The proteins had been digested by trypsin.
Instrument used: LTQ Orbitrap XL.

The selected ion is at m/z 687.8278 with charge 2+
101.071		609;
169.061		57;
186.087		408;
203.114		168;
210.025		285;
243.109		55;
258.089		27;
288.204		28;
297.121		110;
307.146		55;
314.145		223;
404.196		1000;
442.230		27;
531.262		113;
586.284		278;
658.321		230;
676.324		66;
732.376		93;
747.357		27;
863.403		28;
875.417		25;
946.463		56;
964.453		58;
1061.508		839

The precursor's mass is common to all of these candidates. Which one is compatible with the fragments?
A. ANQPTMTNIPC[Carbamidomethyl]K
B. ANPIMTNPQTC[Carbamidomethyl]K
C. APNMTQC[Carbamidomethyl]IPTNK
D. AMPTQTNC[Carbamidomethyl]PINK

A = ANQPTMTNIPC[Carbamidomethyl]K. Matches among the b and y ions: 9 for A, 3 for B, 1 for C and 0 for D.

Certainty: 99%
Ions assigned:
- y3, 404.20
- y9, 1061.51
- imm Q, 101.07
- b2, 186.09
- y10-18(2+), 586.28
- internal PTMTNI, 658.32
- b3, 314.15
- y9(2+), 531.26
- b3-17, 297.12
- y6, 732.38
- y8, 964.45
- b2-17, 169.06
- y8-18, 946.46
- y2, 307.15
- internal NQ, 243.11
- y7, 863.40
- internal PC[Carbamidomethyl], 258.09